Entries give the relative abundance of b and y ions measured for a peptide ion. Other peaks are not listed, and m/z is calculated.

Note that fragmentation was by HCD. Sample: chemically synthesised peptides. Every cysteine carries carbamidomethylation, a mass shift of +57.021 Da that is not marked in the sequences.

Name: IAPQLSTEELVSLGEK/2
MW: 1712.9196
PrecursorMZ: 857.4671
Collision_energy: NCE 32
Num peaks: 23
147.113 7 y1
185.128 6 b2
276.155 3 y2
282.181 2 b3
333.177 22 y3
410.240 10 b4
446.261 13 y4
523.324 4 b5
533.293 48 y5
632.361 17 y6
716.880 3 y13^2+
745.445 16 y7
765.406 100 y14^2+
800.925 5 y15^2+
874.488 17 y8
969.489 2 b9
1003.531 17 y9
1104.578 27 y10
1191.610 78 y11
1268.673 2 b12
1304.694 67 y12
1432.753 9 y13
1529.806 9 y14

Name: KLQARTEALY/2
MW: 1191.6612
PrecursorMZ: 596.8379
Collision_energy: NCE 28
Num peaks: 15
182.081 22 y1
242.186 7 b2
295.165 11 y2
370.245 4 b3
414.240 7 b7^2+
449.759 29 b8^2+
506.301 100 b9^2+
596.293 7 y5
752.394 2 y6
823.431 9 y7
827.473 5 b7
898.510 15 b8
951.489 27 y8
1011.595 11 b9
1064.573 22 y9

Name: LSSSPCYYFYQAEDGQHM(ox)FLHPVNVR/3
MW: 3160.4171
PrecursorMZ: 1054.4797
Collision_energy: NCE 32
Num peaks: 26
175.119 17 y1
201.123 22 b2
274.187 5 y2
288.155 3 b3
388.230 11 y3
472.240 2 b5
487.299 2 y4
584.352 100 y5
633.332 3 y10^2+
721.410 36 y6
725.872 12 y12^2+
783.386 3 y13^2+
834.494 12 y7
847.907 5 y14^2+
883.426 13 y15^2+
947.455 4 y16^2+
981.563 17 y8
1028.987 16 y17^2+
1102.521 18 y18^2+
1128.598 4 y9
1184.052 17 y19^2+
1265.584 11 y20^2+
1345.599 4 y21^2+
1394.126 8 y22^2+
1450.737 7 y12
1694.807 2 y14

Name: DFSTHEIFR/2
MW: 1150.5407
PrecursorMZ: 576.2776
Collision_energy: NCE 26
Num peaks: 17
175.119 10 y1
263.103 29 b2
322.187 13 y2
350.135 8 b3
351.190 30 y5^2+
401.714 30 y6^2+
435.271 16 y3
445.230 100 y7^2+
518.764 85 y8^2+
564.314 42 y4
588.241 9 b5
701.373 51 y5
717.284 12 b6
802.421 29 y6
830.368 9 b7
889.453 56 y7
977.436 5 b8

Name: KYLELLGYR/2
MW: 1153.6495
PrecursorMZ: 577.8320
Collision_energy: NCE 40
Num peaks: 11
175.119 60 y1
292.166 8 b2
338.182 5 y2
395.204 24 y3
405.250 5 b3
508.288 30 y4
621.372 43 y5
647.376 2 b5
750.414 46 y6
863.499 100 y7
1026.562 62 y8

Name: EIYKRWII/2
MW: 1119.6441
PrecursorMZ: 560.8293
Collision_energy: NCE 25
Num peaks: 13
132.102 11 y1
243.134 35 b2
245.186 9 y2
358.234 3 y5^2+
438.740 7 b6^2+
439.766 66 y6^2+
495.282 50 b7^2+
496.308 25 y7^2+
587.366 25 y4
690.393 4 b5
715.461 30 y5
876.473 8 b6
878.525 100 y6

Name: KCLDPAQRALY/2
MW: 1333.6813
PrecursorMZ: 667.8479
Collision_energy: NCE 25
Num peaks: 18
182.081 2 y1
289.133 11 b2
295.165 2 y2
402.217 7 b3
485.250 4 b8^2+
517.244 61 b4
520.769 8 b9^2+
522.303 3 y4
577.311 47 b10^2+
603.800 6 y10^2+
650.362 2 y5
685.334 2 b6
721.399 1 y6
813.392 1 b7
818.452 100 y7
933.479 17 y8
1046.563 17 y9
1206.594 23 y10

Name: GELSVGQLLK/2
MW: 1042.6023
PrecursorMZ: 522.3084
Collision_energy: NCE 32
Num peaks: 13
147.113 14 y1
187.071 75 b2
260.197 13 y2
300.155 14 b3
329.218 2 y6^2+
373.281 13 y3
387.187 7 b4
429.276 4 y8^2+
501.340 4 y4
558.361 70 y5
657.429 45 y6
744.461 100 y7
857.545 34 y8